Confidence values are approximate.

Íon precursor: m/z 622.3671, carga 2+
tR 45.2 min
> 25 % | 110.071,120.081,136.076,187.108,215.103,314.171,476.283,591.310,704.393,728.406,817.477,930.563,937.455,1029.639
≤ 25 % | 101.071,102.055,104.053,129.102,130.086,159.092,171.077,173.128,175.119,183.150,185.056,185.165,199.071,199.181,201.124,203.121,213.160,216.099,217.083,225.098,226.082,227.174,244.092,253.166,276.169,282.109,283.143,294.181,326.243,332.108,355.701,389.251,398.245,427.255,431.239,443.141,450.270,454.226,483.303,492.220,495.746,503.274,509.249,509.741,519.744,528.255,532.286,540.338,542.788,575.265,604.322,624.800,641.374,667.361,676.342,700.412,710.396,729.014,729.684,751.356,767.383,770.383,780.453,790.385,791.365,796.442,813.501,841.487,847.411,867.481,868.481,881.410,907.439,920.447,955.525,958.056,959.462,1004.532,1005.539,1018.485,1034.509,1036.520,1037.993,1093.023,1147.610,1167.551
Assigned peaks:
mz,ion
175.119,y1 +R
276.169,y2 +T
389.251,y3 +L
476.283,y4 +S
591.310,y5 +D
704.393,y6 +L
817.477,y7 +L
930.563,y8 +I
1029.639,y9 +V
215.103,b2 +DV
314.171,b3 +V
427.255,b4 +I
540.338,b5 +L
187.108,a2
326.243,int VIL
ID: DVVILLDSLTR [secure, 99%]
Elemental formula: C55H98N14O18
Calculated mass: 1242.7184 Da
Mass error: +1.0 ppm
Share of listed intensity explained: 40%
Bond coverage: 9 of 10
Protein's organism: Akkermansia muciniphila
Observed mass: 1242.720 Da
Likely co-fragmented peptide: YFNGQSAFYTWLHSIAVNHAR [z=4] - y6 667.361, y7 780.453, y8 867.481, y9 1004.532

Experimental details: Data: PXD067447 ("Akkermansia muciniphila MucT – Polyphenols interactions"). organism=Akkermansia muciniphila ATCC BAA-835. Sample conditions: strain: MucT (ATCC BAA-835); material: cells; medium: basal medium; treatment: vehicle control; time: 12 h. Proteins were subjected to digestion with trypsin. MS instrument: Orbitrap Exploris 480 | fragmentation: HCD.